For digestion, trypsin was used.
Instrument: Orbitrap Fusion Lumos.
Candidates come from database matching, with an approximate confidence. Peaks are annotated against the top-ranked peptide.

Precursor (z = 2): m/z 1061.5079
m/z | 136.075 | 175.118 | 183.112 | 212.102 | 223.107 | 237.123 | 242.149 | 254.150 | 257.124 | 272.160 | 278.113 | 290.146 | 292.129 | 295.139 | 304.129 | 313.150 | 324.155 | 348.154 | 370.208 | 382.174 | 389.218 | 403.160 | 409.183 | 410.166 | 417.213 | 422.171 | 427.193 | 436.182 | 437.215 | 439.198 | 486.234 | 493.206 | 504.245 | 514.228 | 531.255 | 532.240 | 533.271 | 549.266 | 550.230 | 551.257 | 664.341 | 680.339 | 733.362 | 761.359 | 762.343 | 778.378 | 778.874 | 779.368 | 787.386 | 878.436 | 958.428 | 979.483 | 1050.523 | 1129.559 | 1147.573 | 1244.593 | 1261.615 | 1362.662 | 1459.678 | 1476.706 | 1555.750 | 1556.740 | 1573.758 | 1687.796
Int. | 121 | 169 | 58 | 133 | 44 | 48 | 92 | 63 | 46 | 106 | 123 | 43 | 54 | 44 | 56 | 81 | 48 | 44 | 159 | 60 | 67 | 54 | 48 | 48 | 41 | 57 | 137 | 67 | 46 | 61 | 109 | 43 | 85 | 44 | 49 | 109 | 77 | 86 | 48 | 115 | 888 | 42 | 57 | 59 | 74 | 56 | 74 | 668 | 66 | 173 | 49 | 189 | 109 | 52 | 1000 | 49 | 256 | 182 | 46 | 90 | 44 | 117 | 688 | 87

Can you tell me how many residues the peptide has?
The peptide has 19 residues.

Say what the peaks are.
y1+ 175.118; y2+ 290.146; y3+ 437.215; y4+ 551.257; y5+ 664.341; y6+ 779.368; y7+ 878.436; y8+ 979.483; y9+ 1050.523; y10+ 1147.573; y11+ 1261.615; y12+ 1362.662; y13+ 1476.706; y14+ 1573.758; y14++ 787.386; y15+ 1687.796; b3+ 272.160; b5+ 549.266; b12+ 1244.593; y6-H2O+ 761.359; y6-NH3+ 762.343; y10-H2O+ 1129.559; y13-NH3+ 1459.678; y14-H2O+ 1555.750; y14-NH3+ 1556.740; y14-H2O++ 778.378; y14-NH3++ 778.874; b3-H2O+ 254.150; b4-H2O+ 417.213; b5-H2O+ 531.255; b5-NH3+ 532.240; b9-NH3+ 958.428; internal NP 212.102; internal YN 278.113; internal PNT-H2O 295.139; internal PNT 313.150; internal NPNT 427.193; internal GTYN 436.182; immonium Y 136.075

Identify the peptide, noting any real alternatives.
IGTYNPNTNPATVDLNFDR 0.99

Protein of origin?
Small ribosomal subunit protein bS16 (rpsP, A0A2A6ECG5), residues 37 to 55.

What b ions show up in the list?
b3, b5 and b12.

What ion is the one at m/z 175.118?
m/z 175.118 is y1+: the last residue (R), charge 1+.